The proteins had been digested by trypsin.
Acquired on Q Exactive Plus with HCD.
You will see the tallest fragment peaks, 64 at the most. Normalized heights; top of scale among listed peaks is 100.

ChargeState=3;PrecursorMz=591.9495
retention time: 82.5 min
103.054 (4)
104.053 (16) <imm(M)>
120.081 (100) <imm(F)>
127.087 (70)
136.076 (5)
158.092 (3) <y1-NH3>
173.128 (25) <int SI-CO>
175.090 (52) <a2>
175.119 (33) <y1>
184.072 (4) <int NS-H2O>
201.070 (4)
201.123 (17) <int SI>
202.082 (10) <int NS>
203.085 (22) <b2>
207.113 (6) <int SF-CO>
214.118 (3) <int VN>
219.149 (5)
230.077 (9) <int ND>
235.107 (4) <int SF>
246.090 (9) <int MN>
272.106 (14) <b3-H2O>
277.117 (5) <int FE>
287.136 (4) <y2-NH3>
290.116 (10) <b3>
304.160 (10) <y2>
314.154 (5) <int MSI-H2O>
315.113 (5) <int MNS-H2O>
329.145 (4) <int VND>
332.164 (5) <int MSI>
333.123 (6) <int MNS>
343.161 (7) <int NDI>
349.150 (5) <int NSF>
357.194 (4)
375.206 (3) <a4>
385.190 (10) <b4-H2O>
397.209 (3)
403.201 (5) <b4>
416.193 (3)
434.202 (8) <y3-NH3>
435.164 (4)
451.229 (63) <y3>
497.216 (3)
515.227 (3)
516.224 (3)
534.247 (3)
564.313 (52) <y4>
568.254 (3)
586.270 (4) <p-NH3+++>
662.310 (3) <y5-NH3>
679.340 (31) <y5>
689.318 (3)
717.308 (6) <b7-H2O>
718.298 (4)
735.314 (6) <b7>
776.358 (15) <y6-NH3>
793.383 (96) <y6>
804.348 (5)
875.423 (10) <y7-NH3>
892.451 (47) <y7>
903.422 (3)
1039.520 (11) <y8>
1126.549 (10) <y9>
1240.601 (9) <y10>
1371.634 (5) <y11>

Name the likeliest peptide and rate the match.
AMSIMNSFVNDIFER
Confidence in the match: 99%

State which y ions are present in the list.
y1, y2, y3, y4, y5, y6, y7, y8, y9, y10 and y11.

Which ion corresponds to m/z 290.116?
The signal at m/z 290.116 corresponds to b3, namely the first 3 residues (AMS), charge 1+.

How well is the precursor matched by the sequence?
Compared with the calculated m/z (591.9481), the error amounts to +2.3 ppm.